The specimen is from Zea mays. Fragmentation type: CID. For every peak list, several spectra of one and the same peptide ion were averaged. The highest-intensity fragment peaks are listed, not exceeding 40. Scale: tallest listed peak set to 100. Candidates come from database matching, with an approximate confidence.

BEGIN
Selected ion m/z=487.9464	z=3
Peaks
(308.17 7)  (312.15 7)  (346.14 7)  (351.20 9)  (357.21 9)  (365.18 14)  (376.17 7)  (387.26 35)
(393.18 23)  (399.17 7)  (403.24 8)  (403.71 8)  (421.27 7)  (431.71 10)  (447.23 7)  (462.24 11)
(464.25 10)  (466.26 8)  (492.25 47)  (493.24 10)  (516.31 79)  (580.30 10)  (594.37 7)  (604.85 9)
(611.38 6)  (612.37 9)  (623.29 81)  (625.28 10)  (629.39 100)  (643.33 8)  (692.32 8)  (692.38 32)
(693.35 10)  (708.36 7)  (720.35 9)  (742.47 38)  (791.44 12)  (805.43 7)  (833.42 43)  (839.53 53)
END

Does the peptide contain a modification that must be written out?
No reportable modification.

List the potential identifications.
SPAHVMPLLEIVR
Confidence: 99%
Runners-up: -

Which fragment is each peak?
y5 629.39
b6 623.29
y4 516.31
y7 839.53
b5 492.25
b8 833.42
y6 742.47
y3 387.26
b4 393.18
a4 365.18
a5 464.25
y5-NH3 612.37
b7 720.35
a8 805.43
internal AHV 308.17
b6 2+ 312.15
y5-H2O 611.38

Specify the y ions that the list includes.
y3, y4, y5, y6 and y7.

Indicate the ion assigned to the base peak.
The peak at m/z 629.39 is y5: the last 5 residues (LEIVR), charge 1+.